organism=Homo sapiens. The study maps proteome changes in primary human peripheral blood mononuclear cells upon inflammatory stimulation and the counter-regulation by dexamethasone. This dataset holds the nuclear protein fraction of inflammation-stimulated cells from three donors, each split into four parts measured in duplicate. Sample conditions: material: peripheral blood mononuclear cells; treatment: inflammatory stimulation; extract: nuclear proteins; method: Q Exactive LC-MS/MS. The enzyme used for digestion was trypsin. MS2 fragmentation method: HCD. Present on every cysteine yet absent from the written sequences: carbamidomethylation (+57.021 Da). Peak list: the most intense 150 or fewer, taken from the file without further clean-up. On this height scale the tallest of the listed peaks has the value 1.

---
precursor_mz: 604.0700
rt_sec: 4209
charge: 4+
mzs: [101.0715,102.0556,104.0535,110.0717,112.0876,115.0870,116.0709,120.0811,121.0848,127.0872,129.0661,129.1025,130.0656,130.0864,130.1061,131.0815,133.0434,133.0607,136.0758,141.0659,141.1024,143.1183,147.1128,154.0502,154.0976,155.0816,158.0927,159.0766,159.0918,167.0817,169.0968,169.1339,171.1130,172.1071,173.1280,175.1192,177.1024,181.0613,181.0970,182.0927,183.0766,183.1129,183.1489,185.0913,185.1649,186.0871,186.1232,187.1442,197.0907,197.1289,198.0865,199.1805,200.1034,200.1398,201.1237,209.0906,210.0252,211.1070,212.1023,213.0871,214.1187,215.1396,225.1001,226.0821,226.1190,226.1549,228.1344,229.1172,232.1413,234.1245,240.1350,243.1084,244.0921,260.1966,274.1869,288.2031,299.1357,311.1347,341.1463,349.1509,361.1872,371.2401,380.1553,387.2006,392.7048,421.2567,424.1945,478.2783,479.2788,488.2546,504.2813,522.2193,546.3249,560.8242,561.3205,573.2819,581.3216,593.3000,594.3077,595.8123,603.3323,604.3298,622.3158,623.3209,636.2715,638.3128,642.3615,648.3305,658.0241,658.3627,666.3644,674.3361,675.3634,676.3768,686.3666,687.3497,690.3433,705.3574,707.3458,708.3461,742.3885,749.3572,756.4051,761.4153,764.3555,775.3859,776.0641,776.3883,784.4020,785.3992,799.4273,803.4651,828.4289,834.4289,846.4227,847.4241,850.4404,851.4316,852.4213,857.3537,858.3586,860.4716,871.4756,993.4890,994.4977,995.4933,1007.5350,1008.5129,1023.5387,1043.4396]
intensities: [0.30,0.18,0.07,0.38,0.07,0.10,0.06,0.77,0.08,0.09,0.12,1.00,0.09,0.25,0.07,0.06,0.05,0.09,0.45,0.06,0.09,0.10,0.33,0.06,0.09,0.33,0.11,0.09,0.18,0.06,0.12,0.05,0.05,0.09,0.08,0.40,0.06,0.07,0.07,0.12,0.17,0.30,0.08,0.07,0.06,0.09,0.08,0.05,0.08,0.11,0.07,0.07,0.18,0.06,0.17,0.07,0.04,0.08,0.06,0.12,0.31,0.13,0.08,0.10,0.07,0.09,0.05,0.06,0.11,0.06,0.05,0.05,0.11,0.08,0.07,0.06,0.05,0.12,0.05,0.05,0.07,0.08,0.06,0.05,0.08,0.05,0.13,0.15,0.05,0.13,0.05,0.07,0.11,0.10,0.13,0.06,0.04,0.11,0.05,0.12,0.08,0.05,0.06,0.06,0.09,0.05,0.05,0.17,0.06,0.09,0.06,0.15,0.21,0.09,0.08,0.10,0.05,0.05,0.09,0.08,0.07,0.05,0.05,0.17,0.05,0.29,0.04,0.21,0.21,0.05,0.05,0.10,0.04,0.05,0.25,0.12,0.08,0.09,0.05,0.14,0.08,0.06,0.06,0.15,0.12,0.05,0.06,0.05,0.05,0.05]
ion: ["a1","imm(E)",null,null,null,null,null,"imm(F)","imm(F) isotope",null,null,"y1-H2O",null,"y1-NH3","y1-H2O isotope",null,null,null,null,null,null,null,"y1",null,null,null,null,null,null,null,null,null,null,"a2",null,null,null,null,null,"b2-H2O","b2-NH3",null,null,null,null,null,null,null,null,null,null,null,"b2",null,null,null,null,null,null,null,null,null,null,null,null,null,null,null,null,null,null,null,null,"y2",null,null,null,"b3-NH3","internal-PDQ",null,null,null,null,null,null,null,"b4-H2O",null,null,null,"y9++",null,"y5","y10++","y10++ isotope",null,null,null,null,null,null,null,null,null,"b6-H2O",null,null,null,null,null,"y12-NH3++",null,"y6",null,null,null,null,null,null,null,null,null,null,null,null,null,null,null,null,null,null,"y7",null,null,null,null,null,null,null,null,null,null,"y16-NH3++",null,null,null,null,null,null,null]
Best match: QAQNPDQGPKLDLGFKEGQTIK with an M+1 precursor - fairly high
Mods: none
Formula: C105H170N30O35
Monoisotopic mass: 2411.2445 Da
Cleavages seen: 8 of 21
Protein match: Adaptin ear-binding coat-associated protein 2 (NECAP2, Q9NVZ3)
Residues: 138-159
Neutral mass: 2412.251 Da (M+1 peak)